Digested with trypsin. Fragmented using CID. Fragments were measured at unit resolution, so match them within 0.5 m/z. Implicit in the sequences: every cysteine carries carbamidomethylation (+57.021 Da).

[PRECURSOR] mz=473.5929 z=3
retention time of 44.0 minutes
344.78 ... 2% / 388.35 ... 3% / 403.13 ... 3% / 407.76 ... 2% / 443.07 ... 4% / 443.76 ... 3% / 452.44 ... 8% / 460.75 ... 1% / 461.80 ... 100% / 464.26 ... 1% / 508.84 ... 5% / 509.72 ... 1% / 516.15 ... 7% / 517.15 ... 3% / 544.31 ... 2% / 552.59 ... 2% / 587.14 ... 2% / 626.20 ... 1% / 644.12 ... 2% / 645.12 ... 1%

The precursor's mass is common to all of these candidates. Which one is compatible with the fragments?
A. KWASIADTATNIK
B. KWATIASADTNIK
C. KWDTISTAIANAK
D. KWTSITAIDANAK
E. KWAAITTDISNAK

Result: C, KWDTISTAIANAK. Per candidate, the matched b and y ions number 2 for A, 2 for B, 10 for C, 4 for D and 4 for E.

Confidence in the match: almost certain, 99%
Annotated peaks:
- 403.13: y4
- 516.15: y5 +I
- 388.35: y8++ +STA
- 552.59: y11++ +DTI
- 644.12: b5
- 452.44: b8++ +STA
- 508.84: b9++ +I
- 645.12: b5 isotope